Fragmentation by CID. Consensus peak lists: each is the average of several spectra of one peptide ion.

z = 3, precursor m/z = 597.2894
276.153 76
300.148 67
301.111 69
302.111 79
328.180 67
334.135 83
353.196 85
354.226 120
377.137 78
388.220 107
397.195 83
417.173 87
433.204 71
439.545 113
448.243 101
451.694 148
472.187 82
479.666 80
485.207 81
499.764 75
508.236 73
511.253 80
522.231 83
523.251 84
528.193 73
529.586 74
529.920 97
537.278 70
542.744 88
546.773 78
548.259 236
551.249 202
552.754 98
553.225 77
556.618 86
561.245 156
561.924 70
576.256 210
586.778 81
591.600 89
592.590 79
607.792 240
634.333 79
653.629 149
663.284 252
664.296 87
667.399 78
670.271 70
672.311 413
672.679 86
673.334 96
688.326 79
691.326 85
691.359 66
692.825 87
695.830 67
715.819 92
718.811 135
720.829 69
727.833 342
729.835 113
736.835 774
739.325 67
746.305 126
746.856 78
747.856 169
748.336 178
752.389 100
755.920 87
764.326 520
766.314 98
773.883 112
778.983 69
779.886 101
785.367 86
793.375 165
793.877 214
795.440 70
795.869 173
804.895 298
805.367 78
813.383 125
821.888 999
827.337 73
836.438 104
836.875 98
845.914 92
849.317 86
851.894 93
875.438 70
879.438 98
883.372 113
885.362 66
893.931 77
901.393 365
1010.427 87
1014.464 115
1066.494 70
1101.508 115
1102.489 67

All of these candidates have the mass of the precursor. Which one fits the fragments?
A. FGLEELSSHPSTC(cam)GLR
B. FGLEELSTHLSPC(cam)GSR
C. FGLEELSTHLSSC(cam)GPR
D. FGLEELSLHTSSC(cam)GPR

D = FGLEELSLHTSSC(cam)GPR. Matched b and y ions per candidate: 9 for A, 10 for B, 10 for C and 12 for D.

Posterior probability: 0.99
Fragment annotation:
y15(2+)	821.89
y13(2+)	736.84
y7	764.33
y12(2+)	672.31
y8	901.39
y13-H2O(2+)	727.83
y6	663.28
b11(2+)	607.79
a5	548.26
y14(2+)+i	793.88
b5	576.26
y10(2+)	551.25
y14(2+)	793.38
y7-H2O	746.31
y15-NH3(2+)	813.38
y10	1101.51
y9	1014.46
y8-H2O	883.37
parent-NH3(3+)	591.60
y10-NH3(2+)	542.74
y6+i	664.30
y4-NH3	472.19
int GLE	300.15